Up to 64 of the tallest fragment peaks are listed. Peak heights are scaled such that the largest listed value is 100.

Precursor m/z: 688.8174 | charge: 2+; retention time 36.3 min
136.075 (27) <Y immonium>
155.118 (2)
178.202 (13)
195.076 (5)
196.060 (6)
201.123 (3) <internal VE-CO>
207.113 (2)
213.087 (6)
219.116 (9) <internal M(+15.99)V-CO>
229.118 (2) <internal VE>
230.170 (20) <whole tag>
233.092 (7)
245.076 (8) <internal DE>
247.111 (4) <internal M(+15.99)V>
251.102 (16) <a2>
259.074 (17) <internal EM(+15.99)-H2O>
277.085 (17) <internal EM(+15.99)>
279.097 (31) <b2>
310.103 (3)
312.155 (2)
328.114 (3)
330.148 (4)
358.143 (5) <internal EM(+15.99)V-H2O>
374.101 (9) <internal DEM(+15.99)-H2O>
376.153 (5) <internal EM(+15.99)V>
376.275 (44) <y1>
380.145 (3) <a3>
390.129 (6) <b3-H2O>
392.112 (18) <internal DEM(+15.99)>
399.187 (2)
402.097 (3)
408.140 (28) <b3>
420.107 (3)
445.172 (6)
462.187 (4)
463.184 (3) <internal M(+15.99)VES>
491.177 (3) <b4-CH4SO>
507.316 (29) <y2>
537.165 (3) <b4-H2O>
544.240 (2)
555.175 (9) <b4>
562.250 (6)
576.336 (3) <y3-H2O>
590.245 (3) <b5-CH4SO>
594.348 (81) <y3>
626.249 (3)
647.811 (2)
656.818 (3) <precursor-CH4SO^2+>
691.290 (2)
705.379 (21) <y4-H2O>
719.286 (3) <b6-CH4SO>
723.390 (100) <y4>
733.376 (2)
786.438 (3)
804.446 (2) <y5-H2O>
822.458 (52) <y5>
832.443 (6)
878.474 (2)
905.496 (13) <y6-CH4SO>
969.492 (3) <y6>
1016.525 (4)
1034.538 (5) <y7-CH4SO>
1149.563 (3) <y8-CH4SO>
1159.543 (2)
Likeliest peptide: YDEM(+15.99)VESMK(+229.16), probability 0.99
PTMs: oxidation on M4 and a TMT 6/10/11-plex tag on K9
Molecular formula: C55[13C]4H94N11[15N]O21S2
Calculated mass: 1375.6202 Da
Precursor mass error: +0.0 ppm
Share of listed intensity explained: 85%
Bond coverage: 7 of 8
Measured neutral mass: 1375.620 Da
Stretches of unproven order: Y1-D2

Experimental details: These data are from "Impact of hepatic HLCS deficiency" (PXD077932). The biological material was derived from Mus musculus. The peptides result from digestion with trypsin. Spectra were acquired by HCD fragmentation; the instrument was Orbitrap Fusion Lumos.